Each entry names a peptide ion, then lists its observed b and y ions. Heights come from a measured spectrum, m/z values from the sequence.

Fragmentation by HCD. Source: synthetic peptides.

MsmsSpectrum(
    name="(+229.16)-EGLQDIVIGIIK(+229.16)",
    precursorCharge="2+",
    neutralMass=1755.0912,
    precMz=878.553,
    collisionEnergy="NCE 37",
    mass_to_charge=[359.213, 376.276, 416.234, 489.360, 529.318, 602.444, 657.377, 659.465, 772.404, 772.549, 871.618, 885.488, 1097.640, 1099.729, 1154.662, 1227.787, 1267.746, 1340.871, 1380.830, 1397.893],
    relInt=[24, 59, 19, 37, 25, 11, 19, 54, 100, 32, 23, 45, 22, 9, 21, 7, 12, 1, 6, 5],
    label=["b1", "y1", "b2", "y2", "b3", "y3", "b4", "y4", "b5", "y5", "y6", "b6", "b8", "y8", "b9", "y9", "b10", "y10", "b11", "y11"]
)

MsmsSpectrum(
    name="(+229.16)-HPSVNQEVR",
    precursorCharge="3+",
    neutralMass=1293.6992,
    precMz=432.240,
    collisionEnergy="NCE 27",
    mass_to_charge=[175.119, 184.118, 232.645, 266.148, 274.187, 276.161, 323.169, 325.695, 367.229, 382.716, 403.230, 446.746, 464.746, 511.267, 531.289, 551.314, 645.331, 650.382, 744.400, 764.425, 831.432, 928.485],
    relInt=[18, 7, 3, 5, 25, 58, 4, 6, 100, 16, 15, 8, 49, 7, 23, 18, 72, 9, 33, 4, 20, 2],
    label=["y1", "b1²⁺", "b2²⁺", "y4²⁺", "y2", "b3²⁺", "y5²⁺", "b4²⁺", "b1", "b5²⁺", "y3", "b6²⁺", "y8²⁺", "b7²⁺", "y4", "b3", "y5", "b4", "y6", "b5", "y7", "y8"]
)

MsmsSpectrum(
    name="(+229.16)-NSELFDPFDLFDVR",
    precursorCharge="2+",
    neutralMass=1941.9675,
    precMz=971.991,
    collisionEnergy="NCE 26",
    mass_to_charge=[274.187, 649.367, 935.467, 1008.515, 1294.615, 1669.795],
    relInt=[70, 30, 100, 80, 20, 20],
    label=["y2", "y5", "b6", "y8", "b9", "b12"]
)

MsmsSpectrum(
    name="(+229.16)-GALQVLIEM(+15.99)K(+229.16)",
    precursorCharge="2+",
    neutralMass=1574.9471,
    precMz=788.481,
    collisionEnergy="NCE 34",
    mass_to_charge=[287.192, 358.229, 376.276, 471.313, 523.311, 599.371, 652.354, 698.440, 765.438, 811.524, 878.522, 924.608, 977.590, 1053.651, 1105.649],
    relInt=[25, 68, 76, 71, 17, 100, 32, 98, 31, 77, 25, 39, 9, 30, 13],
    label=["b1", "b2", "y1", "b3", "y2", "b4", "y3", "b5", "y4", "b6", "y5", "b7", "y6", "b8", "y7"]
)

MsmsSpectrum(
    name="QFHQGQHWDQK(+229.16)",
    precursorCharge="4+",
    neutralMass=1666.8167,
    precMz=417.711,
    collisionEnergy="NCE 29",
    mass_to_charge=[252.671, 376.276, 403.224, 464.904, 471.753, 504.334, 513.927, 525.239, 564.293, 582.752, 598.273, 619.361, 628.323, 805.441],
    relInt=[3, 100, 7, 13, 7, 33, 12, 7, 18, 28, 3, 37, 12, 8],
    label=["y2²⁺", "y1", "y4²⁺", "y9³⁺", "y5²⁺", "y2", "y10³⁺", "b8²⁺", "y7²⁺", "b9²⁺", "b5", "y3", "y8²⁺", "y4"]
)

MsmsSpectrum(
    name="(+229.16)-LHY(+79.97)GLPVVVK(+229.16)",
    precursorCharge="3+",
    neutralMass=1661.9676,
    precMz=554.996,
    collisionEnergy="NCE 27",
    mass_to_charge=[287.710, 343.254, 362.175, 376.276, 385.771, 390.686, 442.313, 447.228, 475.344, 480.313, 495.754, 545.288, 574.413, 594.823, 644.357, 673.481, 723.343, 770.534, 780.364, 893.448, 1089.570],
    relInt=[2, 1, 3, 32, 100, 23, 2, 79, 65, 3, 20, 69, 80, 33, 5, 14, 1, 31, 5, 75, 3],
    label=["y3²⁺", "b1", "b3²⁺", "y1", "y5²⁺", "b4²⁺", "y6²⁺", "b5²⁺", "y2", "b2", "b6²⁺", "b7²⁺", "y3", "b8²⁺", "b9²⁺", "y4", "b3", "y5", "b4", "b5", "b7"]
)

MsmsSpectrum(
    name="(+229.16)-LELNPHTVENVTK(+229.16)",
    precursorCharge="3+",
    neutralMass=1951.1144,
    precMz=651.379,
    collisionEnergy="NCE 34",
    mass_to_charge=[343.254, 376.276, 467.271, 472.297, 477.323, 510.300, 517.795, 567.329, 576.392, 578.830, 585.381, 627.356, 631.851, 688.872, 690.435, 699.424, 738.406, 788.930, 796.477, 805.441, 819.477, 918.546, 933.536, 1019.593, 1156.652],
    relInt=[5, 36, 42, 17, 72, 2, 72, 12, 41, 3, 19, 11, 35, 25, 44, 100, 11, 1, 5, 1, 44, 30, 6, 24, 2],
    label=["b1", "y1", "b6²⁺", "b2", "y2", "y7²⁺", "b7²⁺", "b8²⁺", "y3", "y8²⁺", "b3", "y9²⁺", "b9²⁺", "b10²⁺", "y4", "b4", "b11²⁺", "b12²⁺", "b5", "y12²⁺", "y5", "y6", "b6", "y7", "y8"]
)

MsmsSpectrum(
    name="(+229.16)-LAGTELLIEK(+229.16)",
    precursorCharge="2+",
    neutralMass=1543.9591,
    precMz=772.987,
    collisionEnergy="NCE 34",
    mass_to_charge=[343.254, 376.276, 414.291, 471.313, 487.310, 505.318, 572.361, 618.402, 701.403, 731.486, 814.487, 844.570, 927.571, 973.613, 1040.655, 1074.661, 1131.682, 1169.698, 1202.719],
    relInt=[100, 89, 61, 22, 4, 67, 20, 50, 51, 36, 51, 26, 45, 12, 24, 8, 27, 20, 37],
    label=["b1", "y1", "b2", "b3", "y6²⁺", "y2", "b4", "y3", "b5", "y4", "b6", "y5", "b7", "y6", "b8", "y7", "y8", "b9", "y9"]
)

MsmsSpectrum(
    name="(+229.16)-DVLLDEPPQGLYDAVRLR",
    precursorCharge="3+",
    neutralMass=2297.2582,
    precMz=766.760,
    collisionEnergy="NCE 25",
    mass_to_charge=[307.708, 692.888, 757.410, 785.461, 914.503],
    relInt=[36, 100, 64, 43, 50],
    label=["y5²⁺", "y12²⁺", "y13²⁺", "b5", "b6"]
)